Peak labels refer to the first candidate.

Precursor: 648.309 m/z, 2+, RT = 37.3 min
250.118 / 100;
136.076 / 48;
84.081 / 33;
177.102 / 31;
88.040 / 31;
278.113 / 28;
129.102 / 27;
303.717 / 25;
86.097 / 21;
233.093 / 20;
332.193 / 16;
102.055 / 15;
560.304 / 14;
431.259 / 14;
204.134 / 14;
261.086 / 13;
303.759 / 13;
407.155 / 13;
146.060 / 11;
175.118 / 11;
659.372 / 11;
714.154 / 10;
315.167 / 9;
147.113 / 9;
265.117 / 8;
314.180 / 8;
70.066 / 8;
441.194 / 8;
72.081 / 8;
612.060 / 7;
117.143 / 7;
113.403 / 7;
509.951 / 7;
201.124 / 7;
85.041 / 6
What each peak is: 72.08 imm. V; 84.08 imm. K-NH3; 102.06 imm. E; 129.10 y(1)-H2O; 136.08 imm. Y; 147.11 y(1); 201.12 internal TV; 204.13 y(2); 250.12 a(2); 261.09 b(2)-NH3; 278.11 b(2); 314.18 y(3)-H2O; 315.17 y(3)-NH3; 332.19 y(3); 407.16 b(3); 431.26 y(4); 560.30 y(5); 659.37 y(6)
Rank 1: NYEETVEVQGK, probability 0.99
Molecular formula: C55H86N14O22
Calculated monoisotopic mass: 1294.6041 Da
Explained intensity: 62%
From protein: 2,3-bisphosphoglycerate-dependent phosphoglycerate mutase (gpmA, A0A3F3HHC1)
Position in protein: 126-136
Measured neutral mass: 1294.603 Da
Cleavage: one end was not made by the enzyme

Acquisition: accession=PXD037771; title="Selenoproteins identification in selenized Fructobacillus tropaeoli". The sample material stems from Fructobacillus tropaeoli. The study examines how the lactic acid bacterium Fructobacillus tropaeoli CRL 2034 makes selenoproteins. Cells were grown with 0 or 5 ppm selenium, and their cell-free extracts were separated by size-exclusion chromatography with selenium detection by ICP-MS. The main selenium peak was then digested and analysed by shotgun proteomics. Digestion was done with trypsin. Recorded with HCD fragmentation (instrument: Q Exactive HF).